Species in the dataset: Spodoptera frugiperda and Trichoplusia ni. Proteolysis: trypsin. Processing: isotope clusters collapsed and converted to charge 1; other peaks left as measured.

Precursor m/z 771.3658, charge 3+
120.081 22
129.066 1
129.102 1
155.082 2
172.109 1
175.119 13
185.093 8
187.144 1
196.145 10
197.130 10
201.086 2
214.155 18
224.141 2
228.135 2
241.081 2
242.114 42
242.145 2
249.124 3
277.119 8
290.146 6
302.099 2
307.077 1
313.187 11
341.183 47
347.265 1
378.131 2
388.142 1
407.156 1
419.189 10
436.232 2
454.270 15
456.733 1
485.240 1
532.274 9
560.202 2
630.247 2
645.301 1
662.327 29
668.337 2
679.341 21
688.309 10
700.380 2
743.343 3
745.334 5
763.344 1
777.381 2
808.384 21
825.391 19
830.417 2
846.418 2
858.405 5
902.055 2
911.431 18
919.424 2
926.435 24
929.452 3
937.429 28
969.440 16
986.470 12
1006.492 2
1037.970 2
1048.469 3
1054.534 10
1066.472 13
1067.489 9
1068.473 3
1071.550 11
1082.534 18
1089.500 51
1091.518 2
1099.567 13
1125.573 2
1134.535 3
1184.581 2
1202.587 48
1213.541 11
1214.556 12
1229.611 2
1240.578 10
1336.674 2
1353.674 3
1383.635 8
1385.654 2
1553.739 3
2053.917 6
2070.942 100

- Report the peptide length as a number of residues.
  Residues: 19.

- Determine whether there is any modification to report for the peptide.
  No reportable modification.

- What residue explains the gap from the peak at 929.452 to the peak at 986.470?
  The match is glycine (G): gap 57.018, residue mass 57.021.

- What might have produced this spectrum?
  1. QLPFRGDDGIFEEEFIEDR, probability 99%

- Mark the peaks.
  {"120.081": "imm(F)", "175.119": "y1+", "214.155": "a2+", "224.141": "b2-H2O+", "249.124": "internal FE-CO", "277.119": "internal FE", "290.146": "y2+", "419.189": "y3+", "532.274": "y4+", "679.341": "y5+", "688.309": "internal PFRGDD", "808.384": "y6+", "911.431": "b8-H2O+", "919.424": "y7-H2O+", "929.452": "b8+", "937.429": "y7+", "969.440": "b9-NH3+", "986.470": "b9+", "1048.469": "y8-H2O+", "1066.472": "y8+", "1082.534": "b10-NH3+", "1213.541": "y9+", "1383.635": "y11+", "2053.917": "y17-NH3+", "2070.942": "y17+"}

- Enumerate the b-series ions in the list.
  b8 and b9.

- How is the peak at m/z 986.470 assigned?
  At m/z 986.470 the ion is b9+, which denotes the first 9 residues (QLPFRGDDG), charge 1+.

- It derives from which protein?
  Sorting nexin-3 (LOC118276254, A0A2H1WRC4, Spodoptera frugiperda), residues 104 to 122; number of other genes with the same peptide: 1.

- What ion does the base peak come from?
  m/z 2070.942 corresponds to y17+, i.e. the last 17 residues (PFRGDDGIFEEEFIEDR), charge 1+.